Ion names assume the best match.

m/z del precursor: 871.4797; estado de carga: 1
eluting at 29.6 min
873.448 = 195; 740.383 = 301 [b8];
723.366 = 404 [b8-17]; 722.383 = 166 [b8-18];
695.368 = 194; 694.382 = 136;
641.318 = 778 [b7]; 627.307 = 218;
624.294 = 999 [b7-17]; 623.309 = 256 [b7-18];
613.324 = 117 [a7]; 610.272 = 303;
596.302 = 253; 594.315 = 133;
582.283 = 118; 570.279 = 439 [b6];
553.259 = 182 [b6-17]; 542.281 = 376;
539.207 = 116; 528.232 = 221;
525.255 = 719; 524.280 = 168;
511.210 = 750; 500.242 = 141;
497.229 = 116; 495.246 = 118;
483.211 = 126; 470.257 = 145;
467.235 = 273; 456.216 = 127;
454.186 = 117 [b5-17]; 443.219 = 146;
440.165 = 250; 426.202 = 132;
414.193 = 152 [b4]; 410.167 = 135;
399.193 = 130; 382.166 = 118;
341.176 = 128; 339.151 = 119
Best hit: IENGGVAVL (confidence 0.99)
Molecular formula: C38H66N10O13 | Monoisotopic mass: 870.4811 Da | Precursor error: -9.9 ppm | Bond coverage: 4 of 8 | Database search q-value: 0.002 | Protein match: Apoptosis-inducing factor 1, mitochondrial (AIFM1, O95831) | Residues: 220-228 | Precursor neutral mass: 870.472 Da | Residues whose order the peaks leave open: I1-G4, G5-V6

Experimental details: The sample is from Homo sapiens. The sample: material: pleural effusion cells; clinical group: epithelioid malignant pleural mesothelioma; extract: HLA class I peptides (W6/32 immunoprecipitation). The analysis was done without digesting the sample with a protease. Spectra from Bruker Daltonics timsTOF series.